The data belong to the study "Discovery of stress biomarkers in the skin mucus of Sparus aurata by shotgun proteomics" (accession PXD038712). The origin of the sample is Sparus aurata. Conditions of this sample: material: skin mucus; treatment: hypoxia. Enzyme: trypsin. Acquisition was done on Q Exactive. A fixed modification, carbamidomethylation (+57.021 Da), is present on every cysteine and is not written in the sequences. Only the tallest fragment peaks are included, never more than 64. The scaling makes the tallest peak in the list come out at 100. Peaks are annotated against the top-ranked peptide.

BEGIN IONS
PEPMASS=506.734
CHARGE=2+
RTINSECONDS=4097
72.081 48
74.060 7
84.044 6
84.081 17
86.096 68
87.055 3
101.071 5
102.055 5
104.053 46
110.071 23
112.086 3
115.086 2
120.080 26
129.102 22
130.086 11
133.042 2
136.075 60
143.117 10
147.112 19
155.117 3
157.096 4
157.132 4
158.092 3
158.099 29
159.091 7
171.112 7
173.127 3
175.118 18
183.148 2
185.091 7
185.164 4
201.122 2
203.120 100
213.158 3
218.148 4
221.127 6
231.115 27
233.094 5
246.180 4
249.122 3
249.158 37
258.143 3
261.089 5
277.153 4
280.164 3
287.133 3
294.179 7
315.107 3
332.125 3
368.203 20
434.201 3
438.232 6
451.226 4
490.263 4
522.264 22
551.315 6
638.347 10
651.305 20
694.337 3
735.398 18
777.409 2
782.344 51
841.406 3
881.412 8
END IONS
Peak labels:
175.118	y1 +R
451.226	y3 +FE
522.264	y4 +A
651.305	y5 +E
782.344	y6 +M
881.412	y7 +V
231.115	b2 +MV
158.092	y1-NH3
287.133	y2-NH3
434.201	y3-NH3
203.120	a2
233.094	ME-CO internal
261.089	ME internal
332.125	MEA internal
72.081	imm V
84.044	imm E-H2O
102.055	imm E
104.053	imm M
112.086	imm R-NH3
120.080	imm F
Putative IDs:
  MVMEAFER: very strong
Modified residues: none
Cleavages seen: 6 of 7
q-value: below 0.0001
Protein's organism: Sparus aurata
Order not fixed by the main ion series: F6-E7